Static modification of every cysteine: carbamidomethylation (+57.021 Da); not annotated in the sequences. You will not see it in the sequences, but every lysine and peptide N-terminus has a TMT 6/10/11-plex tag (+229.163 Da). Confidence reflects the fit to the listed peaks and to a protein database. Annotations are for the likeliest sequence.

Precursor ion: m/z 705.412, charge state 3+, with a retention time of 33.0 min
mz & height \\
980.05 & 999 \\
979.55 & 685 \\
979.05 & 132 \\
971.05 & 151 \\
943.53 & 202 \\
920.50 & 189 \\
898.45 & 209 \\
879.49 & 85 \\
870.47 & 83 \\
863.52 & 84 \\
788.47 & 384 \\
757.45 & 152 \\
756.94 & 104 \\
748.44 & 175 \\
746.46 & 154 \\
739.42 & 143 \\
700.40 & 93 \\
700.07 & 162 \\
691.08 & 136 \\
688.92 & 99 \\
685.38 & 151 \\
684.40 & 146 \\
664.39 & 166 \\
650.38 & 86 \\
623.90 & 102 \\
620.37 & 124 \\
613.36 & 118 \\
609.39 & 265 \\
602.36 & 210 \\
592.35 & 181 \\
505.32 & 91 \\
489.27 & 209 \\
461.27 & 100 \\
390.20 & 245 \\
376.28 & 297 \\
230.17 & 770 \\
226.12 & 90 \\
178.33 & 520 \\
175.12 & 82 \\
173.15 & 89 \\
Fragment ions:
m/z 376.28: y1+ +K
m/z 505.32: y2+ +E
m/z 592.35: y3+ +S
m/z 788.47: y5+ +PV
m/z 623.90: y7++ +KT
m/z 756.94: y9++ +HE
m/z 390.20: b1+ +C
m/z 489.27: b2+ +V
m/z 602.36: b3+ +L
m/z 739.42: b4+ +H
m/z 613.36: b6++ +EK
m/z 748.44: y9-NH3++
m/z 461.27: a2+
m/z 230.17: tag ion
m/z 757.45: y9++ isotope
Interpretation: CVLHEKTPVSEK, probability 0.99
Mods: only the fixed ones
Molecular formula: C85[13C]12H163N20[15N]3O26S
Calculated monoisotopic mass: 2113.2174 Da
Share of listed intensity explained: 39%
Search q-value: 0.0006
Protein match: Albumin (ALB, P02769)
Location: 484-495
Organism: Bos taurus
Observed mass: 2113.214 Da
Order taken from the database: P8-V9

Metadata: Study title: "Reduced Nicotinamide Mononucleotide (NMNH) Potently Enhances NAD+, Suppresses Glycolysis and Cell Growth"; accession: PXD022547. organism=Homo sapiens. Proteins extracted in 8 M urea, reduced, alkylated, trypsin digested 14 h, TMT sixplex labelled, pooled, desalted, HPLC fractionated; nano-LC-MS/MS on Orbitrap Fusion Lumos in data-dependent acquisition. Recorded for this sample: material: cultured cells. Digestion was done with trypsin. Run on Orbitrap Fusion Lumos, fragmented with HCD.